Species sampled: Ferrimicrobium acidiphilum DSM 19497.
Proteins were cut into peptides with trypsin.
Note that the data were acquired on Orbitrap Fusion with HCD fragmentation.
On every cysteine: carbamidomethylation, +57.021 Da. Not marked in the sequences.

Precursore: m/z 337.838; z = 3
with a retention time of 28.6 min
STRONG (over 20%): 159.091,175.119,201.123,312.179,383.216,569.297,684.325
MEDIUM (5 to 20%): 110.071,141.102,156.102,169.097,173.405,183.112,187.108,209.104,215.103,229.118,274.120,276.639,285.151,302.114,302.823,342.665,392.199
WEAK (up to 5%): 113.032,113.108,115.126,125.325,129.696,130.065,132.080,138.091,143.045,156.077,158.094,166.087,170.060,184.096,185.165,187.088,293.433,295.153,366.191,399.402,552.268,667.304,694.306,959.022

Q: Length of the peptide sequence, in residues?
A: Residues: 8.

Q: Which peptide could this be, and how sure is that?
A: DLVDWAHR
Probability correct: 0.99

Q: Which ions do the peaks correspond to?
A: 175.119: y1 | 312.179: y2 | 383.216: y3 | 569.297: y4 | 285.151: y4 2+ | 684.325: y5 | 342.665: y5 2+ | 392.199: y6 2+ | 229.118: b2 | 158.094: y1-NH3 | 295.153: y2-NH3 | 366.191: y3-NH3 | 552.268: y4-NH3 | 276.639: y4-NH3 2+ | 201.123: a2 | 187.108: internal-VD-CO | 209.104: internal-AH | 215.103: internal-VD | 274.120: internal-DW-CO | 302.114: internal-DW | 110.071: Imm-H | 159.091: Imm-W